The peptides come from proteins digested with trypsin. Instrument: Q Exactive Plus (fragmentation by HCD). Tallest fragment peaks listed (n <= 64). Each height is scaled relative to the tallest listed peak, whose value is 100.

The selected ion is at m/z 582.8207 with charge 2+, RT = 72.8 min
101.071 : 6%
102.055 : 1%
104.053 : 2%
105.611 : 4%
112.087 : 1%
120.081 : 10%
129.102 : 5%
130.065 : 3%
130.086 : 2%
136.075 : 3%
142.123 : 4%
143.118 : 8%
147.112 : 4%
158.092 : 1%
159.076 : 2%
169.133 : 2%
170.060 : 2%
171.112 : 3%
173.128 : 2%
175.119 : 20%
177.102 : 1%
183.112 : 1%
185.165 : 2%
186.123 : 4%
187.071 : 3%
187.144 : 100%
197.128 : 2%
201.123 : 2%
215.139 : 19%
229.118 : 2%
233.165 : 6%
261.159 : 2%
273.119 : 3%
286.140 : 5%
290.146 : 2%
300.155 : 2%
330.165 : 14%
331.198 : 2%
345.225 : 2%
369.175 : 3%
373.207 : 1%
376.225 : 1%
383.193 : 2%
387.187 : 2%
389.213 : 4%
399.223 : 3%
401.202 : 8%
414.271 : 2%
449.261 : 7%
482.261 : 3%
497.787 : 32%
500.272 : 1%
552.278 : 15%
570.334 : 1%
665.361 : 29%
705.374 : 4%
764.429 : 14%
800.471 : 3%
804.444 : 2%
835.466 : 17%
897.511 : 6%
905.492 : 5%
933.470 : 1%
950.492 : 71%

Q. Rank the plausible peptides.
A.
1. TIDAVLYVDR (90%)

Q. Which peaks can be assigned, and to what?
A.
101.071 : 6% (?)
102.055 : 1% (?)
104.053 : 2% (?)
105.611 : 4% (?)
112.087 : 1% (R-NH3 immonium)
120.081 : 10% (?)
129.102 : 5% (?)
130.065 : 3% (?)
130.086 : 2% (?)
136.075 : 3% (Y immonium)
142.123 : 4% (?)
143.118 : 8% (AV-CO internal)
147.112 : 4% (?)
158.092 : 1% (y1-NH3)
159.076 : 2% (DA-CO internal)
169.133 : 2% (?)
170.060 : 2% (?)
171.112 : 3% (AV internal)
173.128 : 2% (?)
175.119 : 20% (y1)
177.102 : 1% (?)
183.112 : 1% (?)
185.165 : 2% (?)
186.123 : 4% (?)
187.071 : 3% (DA internal)
187.144 : 100% (a2)
197.128 : 2% (b2-H2O)
201.123 : 2% (ID-CO internal)
215.139 : 19% (b2)
229.118 : 2% (ID internal)
233.165 : 6% (?)
261.159 : 2% (?)
273.119 : 3% (y2-NH3)
286.140 : 5% (DAV internal)
290.146 : 2% (y2)
300.155 : 2% (IDA internal)
330.165 : 14% (b3)
331.198 : 2% (?)
345.225 : 2% (?)
369.175 : 3% (?)
373.207 : 1% (a4)
376.225 : 1% (VLY internal)
383.193 : 2% (b4-H2O)
387.187 : 2% (?)
389.213 : 4% (y3)
399.223 : 3% (IDAV internal)
401.202 : 8% (b4)
414.271 : 2% (?)
449.261 : 7% (?)
482.261 : 3% (b5-H2O)
497.787 : 32% (?)
500.272 : 1% (b5)
552.278 : 15% (y4)
570.334 : 1% (?)
665.361 : 29% (y5)
705.374 : 4% (?)
764.429 : 14% (y6)
800.471 : 3% (?)
804.444 : 2% (?)
835.466 : 17% (y7)
897.511 : 6% (?)
905.492 : 5% (?)
933.470 : 1% (y8-NH3)
950.492 : 71% (y8)

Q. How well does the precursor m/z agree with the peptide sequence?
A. The error is +7.0 ppm relative to the theoretical m/z of 582.8166.